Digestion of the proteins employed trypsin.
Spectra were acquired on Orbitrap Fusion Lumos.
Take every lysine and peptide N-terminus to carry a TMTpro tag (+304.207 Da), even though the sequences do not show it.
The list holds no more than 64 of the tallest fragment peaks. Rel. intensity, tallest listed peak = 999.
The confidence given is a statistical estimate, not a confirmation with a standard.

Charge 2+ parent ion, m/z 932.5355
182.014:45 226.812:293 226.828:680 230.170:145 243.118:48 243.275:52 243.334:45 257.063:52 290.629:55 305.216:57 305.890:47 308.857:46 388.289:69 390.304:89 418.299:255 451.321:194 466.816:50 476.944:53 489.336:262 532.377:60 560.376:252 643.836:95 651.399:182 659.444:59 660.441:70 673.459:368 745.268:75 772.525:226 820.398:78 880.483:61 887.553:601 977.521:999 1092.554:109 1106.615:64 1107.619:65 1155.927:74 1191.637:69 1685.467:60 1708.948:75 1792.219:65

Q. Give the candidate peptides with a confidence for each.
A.
1. LAALVDPGGDAEK (99%)

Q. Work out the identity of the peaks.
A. tag ion (305.216), a1 (390.304), b1 (418.299), y1 (451.321), b2 (489.336), a3 (532.377), b3 (560.376), y3 (651.399), b4 (673.459), b5 (772.525), y6 (880.483), b6 (887.553), y7 (977.521), y8 (1092.554), y9 (1191.637)